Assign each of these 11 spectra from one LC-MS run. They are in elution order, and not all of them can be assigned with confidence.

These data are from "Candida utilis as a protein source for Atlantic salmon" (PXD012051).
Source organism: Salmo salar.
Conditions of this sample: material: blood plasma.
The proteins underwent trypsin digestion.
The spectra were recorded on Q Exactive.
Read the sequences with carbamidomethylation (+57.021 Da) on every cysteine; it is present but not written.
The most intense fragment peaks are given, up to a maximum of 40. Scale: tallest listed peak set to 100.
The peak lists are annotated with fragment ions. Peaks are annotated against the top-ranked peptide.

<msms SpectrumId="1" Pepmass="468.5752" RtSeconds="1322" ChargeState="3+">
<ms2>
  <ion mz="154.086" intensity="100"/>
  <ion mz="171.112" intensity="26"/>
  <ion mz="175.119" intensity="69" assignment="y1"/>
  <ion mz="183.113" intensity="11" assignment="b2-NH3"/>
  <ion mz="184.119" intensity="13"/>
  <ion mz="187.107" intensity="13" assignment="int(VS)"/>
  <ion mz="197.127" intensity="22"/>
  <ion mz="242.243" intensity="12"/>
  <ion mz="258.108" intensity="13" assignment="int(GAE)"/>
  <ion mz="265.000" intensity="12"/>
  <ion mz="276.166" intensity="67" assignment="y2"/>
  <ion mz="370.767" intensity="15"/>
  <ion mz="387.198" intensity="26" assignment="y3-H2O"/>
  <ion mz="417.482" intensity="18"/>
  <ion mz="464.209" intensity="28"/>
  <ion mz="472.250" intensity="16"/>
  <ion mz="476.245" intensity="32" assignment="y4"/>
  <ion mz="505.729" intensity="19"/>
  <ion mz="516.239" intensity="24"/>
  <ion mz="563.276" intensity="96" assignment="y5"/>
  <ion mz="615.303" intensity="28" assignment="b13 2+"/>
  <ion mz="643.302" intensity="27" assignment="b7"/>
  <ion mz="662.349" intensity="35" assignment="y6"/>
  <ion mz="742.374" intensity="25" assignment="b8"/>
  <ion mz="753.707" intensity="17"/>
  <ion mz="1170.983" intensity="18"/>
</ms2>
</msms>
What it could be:
1. AKGAEEGVVSAETR [high]
Measured neutral mass: 1402.704 Da

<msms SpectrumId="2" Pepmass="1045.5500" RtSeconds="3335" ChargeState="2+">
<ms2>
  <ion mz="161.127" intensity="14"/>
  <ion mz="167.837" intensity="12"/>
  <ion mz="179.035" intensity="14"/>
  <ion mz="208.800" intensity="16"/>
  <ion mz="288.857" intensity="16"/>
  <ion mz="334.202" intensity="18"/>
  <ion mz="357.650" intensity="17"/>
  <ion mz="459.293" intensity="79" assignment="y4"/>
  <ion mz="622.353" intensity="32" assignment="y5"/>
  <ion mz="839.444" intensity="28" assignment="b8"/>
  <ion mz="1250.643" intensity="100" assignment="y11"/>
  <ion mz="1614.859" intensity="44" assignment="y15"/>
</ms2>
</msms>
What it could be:
1. KVCSPPAVPEGMTLYPSKK as its M+1 isotope [low]
Measured neutral mass: 2089.085 Da (M+1 peak)

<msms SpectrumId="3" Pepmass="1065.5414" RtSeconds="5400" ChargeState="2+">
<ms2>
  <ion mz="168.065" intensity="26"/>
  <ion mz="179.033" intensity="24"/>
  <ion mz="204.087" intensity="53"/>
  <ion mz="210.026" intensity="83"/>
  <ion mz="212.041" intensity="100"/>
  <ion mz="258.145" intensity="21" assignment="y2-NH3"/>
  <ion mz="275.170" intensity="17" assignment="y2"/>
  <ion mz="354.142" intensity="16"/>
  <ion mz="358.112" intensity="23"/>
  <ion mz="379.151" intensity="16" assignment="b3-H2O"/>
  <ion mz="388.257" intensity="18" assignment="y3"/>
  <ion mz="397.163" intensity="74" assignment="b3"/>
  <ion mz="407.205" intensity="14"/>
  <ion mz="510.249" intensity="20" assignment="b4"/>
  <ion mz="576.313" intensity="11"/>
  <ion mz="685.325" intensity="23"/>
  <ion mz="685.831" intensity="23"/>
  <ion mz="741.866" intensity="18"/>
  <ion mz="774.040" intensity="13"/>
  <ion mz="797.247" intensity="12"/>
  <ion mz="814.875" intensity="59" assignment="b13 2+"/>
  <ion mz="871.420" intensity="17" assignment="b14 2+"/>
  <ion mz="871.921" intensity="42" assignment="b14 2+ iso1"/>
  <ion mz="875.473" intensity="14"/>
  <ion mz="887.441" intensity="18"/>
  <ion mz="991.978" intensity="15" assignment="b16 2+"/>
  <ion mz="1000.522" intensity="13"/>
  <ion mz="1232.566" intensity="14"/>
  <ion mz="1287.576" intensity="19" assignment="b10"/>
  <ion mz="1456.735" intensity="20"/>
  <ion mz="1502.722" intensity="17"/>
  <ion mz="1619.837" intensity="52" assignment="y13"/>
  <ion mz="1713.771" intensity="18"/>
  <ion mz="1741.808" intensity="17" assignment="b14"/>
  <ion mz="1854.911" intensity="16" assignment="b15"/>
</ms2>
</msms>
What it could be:
1. MQHIEETFRDINNLLQK as its M+1 isotope [high]
Source protein: Complement C3 isoform X1 (LOC106564830, A0A1S3L7F1)
Location: 303-319
Taxon: Salmo salar
Measured neutral mass: 2129.068 Da (M+1 peak)

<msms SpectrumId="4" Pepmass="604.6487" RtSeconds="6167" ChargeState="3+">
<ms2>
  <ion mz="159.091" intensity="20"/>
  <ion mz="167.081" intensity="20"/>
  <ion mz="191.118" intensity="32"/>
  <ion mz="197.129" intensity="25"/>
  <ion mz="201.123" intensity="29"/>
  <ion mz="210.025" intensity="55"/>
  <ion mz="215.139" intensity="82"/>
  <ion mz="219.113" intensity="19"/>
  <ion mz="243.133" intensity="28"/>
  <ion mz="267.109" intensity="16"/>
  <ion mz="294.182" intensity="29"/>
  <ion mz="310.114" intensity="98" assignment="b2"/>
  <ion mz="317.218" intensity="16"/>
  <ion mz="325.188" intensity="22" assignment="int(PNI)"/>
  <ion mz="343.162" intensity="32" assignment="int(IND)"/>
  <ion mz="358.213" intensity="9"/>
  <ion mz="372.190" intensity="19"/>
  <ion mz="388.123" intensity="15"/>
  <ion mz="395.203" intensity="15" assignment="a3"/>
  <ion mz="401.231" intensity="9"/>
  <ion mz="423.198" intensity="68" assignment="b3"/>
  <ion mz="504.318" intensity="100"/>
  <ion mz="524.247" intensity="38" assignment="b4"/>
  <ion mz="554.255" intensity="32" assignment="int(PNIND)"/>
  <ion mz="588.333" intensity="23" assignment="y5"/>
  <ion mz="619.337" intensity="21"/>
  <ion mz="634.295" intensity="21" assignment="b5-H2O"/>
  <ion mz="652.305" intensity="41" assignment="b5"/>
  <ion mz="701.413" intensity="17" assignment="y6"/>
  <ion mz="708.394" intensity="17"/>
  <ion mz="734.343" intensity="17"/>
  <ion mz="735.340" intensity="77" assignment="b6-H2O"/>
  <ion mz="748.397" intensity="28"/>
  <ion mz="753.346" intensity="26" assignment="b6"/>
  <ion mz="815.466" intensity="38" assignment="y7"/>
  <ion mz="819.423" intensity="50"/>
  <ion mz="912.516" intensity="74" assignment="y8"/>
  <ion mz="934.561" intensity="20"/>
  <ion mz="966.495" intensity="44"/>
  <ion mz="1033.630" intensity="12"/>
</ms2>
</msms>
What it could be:
1. (carb)-EHITQTFPNINDLVK [high]
Measured neutral mass: 1810.924 Da

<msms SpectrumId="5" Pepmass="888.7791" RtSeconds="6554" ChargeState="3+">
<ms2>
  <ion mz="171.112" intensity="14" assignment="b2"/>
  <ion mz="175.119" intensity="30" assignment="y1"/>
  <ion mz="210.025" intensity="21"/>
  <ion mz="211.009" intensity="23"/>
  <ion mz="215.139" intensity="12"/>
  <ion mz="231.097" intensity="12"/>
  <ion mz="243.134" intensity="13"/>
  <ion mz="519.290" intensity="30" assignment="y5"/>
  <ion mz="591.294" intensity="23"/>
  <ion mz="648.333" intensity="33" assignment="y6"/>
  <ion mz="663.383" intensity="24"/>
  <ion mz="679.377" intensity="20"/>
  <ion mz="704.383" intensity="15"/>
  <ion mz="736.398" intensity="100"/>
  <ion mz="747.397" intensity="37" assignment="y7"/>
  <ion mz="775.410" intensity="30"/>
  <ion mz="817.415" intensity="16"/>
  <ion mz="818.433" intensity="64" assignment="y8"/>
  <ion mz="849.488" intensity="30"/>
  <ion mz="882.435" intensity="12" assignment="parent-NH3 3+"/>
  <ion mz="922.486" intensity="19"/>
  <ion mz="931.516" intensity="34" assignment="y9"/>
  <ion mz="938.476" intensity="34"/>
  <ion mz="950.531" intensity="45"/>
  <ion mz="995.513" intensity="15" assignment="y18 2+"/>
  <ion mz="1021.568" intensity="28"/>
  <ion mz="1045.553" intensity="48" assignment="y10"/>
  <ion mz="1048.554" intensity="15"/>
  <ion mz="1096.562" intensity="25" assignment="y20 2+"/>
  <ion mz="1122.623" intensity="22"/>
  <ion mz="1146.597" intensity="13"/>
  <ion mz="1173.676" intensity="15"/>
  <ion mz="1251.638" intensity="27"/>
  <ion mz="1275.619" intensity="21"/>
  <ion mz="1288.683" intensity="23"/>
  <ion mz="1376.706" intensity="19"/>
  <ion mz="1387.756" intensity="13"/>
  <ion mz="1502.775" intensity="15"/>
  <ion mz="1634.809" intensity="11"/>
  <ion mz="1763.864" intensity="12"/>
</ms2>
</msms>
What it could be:
1. LGNGETTILEMDVDENLAVEASVSR as its M+2 isotope [moderate]
2. LGN(deam)GETTILEMDVDENLAVEASVSR as its M+1 isotope [very low]
Measured neutral mass: 2663.315 Da (M+2 peak)

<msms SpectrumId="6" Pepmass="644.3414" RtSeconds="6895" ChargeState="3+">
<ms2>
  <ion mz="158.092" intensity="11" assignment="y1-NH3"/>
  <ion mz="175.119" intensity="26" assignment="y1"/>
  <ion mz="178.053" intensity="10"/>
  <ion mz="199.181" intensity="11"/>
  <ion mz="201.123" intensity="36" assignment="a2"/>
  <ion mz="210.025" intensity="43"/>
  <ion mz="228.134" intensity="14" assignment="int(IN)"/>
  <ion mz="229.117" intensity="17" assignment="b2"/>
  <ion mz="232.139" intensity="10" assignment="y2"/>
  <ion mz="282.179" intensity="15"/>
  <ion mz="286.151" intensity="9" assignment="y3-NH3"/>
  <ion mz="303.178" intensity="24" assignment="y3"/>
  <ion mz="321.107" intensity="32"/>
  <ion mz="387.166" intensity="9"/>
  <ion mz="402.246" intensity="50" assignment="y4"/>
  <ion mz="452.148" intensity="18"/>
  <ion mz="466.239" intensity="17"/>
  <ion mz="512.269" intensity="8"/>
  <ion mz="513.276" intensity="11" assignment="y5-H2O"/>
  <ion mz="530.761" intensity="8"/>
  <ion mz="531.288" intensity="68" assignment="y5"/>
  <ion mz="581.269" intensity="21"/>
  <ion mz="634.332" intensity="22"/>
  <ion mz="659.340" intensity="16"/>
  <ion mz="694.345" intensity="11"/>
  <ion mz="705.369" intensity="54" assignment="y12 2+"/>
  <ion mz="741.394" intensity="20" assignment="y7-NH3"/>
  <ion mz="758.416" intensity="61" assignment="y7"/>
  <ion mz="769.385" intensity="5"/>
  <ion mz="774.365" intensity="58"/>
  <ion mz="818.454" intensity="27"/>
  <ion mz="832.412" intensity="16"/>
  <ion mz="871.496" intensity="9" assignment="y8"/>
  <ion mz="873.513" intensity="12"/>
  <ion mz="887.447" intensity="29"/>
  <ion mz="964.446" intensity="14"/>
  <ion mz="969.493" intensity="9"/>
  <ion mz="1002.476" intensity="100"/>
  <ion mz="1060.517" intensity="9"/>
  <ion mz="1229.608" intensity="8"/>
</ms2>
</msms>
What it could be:
1. DLKYFDLYINLEVAGR as its M+2 isotope [very high]
Source protein: Complement C3 (LOC106605128, A0ABM3ETF7)
Location: 1287-1302
Taxon: Salmo salar
Measured neutral mass: 1930.002 Da (M+2 peak)

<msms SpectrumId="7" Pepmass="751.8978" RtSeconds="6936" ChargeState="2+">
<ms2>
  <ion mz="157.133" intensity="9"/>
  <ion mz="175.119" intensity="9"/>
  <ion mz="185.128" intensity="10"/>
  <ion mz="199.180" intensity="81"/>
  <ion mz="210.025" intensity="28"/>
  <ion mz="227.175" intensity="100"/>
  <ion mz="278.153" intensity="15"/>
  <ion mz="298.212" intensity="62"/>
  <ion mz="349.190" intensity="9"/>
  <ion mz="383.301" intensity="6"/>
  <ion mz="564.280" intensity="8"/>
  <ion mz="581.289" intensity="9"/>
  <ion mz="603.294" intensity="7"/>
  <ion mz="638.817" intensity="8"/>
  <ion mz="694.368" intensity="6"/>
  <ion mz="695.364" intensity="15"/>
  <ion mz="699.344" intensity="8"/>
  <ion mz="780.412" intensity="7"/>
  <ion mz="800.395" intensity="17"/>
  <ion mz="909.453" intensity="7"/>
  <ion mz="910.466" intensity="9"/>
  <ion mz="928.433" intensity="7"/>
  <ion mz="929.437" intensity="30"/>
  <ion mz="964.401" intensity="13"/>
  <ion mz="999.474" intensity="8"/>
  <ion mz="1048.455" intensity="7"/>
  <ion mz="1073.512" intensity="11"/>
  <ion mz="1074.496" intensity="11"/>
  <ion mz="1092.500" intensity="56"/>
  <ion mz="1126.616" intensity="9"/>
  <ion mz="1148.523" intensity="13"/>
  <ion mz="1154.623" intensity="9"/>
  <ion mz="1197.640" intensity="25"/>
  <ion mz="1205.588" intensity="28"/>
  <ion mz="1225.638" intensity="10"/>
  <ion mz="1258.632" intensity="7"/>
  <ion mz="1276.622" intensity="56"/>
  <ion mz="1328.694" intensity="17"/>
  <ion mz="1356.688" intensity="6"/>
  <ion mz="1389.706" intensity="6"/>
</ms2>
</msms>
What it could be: unassigned
Measured neutral mass: 1501.781 Da

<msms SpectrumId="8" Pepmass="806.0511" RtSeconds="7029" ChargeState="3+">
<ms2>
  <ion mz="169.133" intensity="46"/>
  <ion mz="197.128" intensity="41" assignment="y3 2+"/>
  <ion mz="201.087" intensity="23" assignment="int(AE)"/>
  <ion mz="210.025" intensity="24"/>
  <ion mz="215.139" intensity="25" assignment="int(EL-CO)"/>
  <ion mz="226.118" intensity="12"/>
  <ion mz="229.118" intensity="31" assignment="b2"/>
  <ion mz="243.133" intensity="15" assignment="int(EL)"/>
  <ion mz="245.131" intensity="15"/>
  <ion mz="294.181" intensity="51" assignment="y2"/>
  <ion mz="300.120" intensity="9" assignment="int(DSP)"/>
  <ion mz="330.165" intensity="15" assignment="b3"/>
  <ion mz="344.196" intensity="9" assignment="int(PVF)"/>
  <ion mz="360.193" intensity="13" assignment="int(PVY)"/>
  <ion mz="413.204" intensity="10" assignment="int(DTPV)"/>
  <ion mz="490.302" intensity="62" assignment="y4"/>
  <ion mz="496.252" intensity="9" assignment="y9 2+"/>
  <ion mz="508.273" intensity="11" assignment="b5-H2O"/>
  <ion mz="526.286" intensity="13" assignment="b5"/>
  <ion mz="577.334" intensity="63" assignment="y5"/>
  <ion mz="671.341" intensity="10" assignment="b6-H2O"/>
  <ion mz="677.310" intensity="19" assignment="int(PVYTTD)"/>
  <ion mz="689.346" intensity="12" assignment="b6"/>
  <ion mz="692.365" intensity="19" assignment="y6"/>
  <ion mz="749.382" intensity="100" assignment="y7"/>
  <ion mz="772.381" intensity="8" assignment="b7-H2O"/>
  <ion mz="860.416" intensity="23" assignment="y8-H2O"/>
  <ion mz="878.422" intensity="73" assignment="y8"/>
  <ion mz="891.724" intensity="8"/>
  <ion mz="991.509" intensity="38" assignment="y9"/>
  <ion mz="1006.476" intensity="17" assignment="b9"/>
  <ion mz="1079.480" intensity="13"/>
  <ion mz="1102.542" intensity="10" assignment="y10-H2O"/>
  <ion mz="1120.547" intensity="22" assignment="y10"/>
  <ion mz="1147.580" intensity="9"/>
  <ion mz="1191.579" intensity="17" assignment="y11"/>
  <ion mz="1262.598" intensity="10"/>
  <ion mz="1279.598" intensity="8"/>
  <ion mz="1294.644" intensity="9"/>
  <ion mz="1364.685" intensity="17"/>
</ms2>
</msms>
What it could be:
1. IDTPVYTTDM(ox)AAELEGDSPVFK as its M+1 isotope [very high]
Measured neutral mass: 2415.131 Da (M+1 peak)

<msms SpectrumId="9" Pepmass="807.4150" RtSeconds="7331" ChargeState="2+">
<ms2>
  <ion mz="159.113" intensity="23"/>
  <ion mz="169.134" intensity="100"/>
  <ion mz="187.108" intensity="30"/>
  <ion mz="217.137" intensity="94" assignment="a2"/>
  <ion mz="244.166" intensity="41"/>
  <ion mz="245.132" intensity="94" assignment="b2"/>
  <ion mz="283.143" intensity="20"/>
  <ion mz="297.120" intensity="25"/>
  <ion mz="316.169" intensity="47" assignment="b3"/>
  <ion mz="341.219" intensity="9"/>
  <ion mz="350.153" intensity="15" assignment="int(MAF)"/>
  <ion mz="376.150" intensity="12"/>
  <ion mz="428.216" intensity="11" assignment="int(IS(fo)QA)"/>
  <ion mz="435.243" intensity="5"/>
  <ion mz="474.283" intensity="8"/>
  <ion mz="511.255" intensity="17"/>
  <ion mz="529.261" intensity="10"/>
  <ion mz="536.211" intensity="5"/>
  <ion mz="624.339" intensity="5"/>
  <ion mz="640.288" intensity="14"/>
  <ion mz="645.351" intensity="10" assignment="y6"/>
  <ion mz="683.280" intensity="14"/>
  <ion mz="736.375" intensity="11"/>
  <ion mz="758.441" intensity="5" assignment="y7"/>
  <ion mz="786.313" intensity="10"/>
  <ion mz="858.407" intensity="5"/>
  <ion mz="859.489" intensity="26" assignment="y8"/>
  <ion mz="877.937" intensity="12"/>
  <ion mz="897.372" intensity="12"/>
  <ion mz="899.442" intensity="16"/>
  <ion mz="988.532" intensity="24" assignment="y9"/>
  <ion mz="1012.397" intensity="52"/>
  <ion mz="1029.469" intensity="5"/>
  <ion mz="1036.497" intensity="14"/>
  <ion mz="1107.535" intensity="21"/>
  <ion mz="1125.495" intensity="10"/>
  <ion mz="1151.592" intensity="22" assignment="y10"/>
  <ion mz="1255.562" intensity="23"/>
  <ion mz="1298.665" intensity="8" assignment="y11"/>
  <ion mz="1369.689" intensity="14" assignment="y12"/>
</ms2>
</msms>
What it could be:
1. LMAFYETIS(fo)QAIKA [moderate]
Measured neutral mass: 1612.815 Da

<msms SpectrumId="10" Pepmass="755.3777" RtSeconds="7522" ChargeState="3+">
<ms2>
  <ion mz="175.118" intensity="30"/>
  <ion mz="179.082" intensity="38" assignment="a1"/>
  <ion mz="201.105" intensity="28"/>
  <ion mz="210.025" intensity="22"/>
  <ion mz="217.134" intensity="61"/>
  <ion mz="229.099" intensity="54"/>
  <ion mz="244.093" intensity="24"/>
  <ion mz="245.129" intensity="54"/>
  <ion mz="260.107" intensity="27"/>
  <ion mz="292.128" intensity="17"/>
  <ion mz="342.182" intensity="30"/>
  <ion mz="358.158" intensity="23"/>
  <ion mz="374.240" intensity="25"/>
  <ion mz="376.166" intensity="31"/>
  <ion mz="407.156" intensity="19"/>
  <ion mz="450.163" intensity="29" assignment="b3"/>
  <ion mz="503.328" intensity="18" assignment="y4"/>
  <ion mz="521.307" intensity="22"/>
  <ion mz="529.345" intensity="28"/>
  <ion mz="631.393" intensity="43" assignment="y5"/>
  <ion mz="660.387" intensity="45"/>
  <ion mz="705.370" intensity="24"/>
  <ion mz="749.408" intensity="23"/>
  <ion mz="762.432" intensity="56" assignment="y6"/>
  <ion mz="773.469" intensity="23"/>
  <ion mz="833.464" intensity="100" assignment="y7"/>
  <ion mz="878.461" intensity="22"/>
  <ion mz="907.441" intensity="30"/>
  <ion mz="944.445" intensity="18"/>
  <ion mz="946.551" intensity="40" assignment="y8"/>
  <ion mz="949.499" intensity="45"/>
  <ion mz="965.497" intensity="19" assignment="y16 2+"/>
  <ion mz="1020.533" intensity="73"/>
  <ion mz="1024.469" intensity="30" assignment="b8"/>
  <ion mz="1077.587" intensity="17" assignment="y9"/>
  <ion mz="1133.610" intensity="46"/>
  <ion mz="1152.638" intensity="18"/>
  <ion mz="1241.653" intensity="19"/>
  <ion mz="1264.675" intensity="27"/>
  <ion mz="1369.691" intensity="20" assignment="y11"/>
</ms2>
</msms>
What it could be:
1. (carb)-YQDFLGKEYMIAMQSLRK [high]
Measured neutral mass: 2263.111 Da

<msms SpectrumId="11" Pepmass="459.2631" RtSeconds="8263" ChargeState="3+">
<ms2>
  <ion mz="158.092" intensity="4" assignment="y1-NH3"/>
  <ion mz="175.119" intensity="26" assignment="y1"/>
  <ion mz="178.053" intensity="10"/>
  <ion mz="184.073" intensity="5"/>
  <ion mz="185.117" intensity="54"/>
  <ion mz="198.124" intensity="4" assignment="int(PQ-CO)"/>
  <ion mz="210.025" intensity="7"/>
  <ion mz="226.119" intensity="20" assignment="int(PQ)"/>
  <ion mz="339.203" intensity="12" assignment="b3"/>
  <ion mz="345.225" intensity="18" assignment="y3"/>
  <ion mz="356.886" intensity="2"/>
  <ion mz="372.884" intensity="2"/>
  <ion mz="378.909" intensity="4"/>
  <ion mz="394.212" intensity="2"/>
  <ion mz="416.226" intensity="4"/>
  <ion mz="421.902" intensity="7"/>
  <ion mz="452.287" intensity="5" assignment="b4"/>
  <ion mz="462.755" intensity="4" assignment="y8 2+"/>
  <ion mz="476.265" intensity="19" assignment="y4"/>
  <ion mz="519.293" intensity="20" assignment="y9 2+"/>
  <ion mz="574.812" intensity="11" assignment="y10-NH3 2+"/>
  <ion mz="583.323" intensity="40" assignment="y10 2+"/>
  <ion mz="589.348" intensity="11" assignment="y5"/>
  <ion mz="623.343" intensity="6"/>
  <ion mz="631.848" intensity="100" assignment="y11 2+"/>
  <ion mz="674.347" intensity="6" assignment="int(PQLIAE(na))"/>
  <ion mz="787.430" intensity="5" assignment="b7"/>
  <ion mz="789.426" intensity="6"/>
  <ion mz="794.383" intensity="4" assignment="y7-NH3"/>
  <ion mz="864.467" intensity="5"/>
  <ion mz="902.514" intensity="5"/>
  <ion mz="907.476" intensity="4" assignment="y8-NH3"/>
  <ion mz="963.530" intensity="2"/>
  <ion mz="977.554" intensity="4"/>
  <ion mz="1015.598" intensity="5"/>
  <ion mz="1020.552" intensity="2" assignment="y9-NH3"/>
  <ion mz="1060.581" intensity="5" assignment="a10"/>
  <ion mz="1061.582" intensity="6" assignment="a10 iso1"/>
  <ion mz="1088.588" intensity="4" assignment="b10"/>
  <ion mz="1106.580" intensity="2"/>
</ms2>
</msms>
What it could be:
1. IPQLIAEIMGLR + a sodium ion in place of a proton (+21.982 Da) (site open) [high]
Source protein: Leucine-rich repeat-containing protein DDB_G0290503 isoform X1 (LOC106569441, A0ABM3CUI0)
Taxon: Salmo salar
Measured neutral mass: 1374.767 Da